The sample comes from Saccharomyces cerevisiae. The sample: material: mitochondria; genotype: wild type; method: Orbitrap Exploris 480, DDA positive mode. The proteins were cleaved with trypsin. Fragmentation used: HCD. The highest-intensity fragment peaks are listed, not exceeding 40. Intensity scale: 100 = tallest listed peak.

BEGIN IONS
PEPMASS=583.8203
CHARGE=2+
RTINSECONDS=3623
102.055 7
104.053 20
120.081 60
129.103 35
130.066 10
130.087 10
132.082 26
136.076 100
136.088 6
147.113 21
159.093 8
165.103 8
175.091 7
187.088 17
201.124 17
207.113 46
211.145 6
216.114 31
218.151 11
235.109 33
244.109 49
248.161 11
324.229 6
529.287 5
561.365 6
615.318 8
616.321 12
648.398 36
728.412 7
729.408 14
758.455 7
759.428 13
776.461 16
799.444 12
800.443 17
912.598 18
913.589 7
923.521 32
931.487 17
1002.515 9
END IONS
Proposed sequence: GWFQSSLLTK
Estimated confidence: very likely, 90%
Mods: none
Formula: C55H83N13O15
Calculated mass: 1165.6132 Da
Error: +11.0 ppm
Share of listed intensity explained: 44%
Backbone bonds with an ion: 6 of 9
Source protein: Isoleucine--tRNA ligase, mitochondrial (ISM1, P48526)
Taxon: Saccharomyces cerevisiae
Neutral mass: 1165.626 Da
Residues whose order the peaks leave open: G1-W2, S6-L8
Peak labels: F immonium (120.08), b(2) (244.11), y(6) (648.40), y(1)-H2O (129.10), y(8) (923.52), a(2) (216.11), y(1) (147.11), y(7) (776.46), y(7)-NH3 (759.43), y(2) (248.16), y(1)-NH3 (130.09), b(9)-H2O (1002.52), W immonium (159.09), y(7)-H2O (758.46), y(5) (561.37)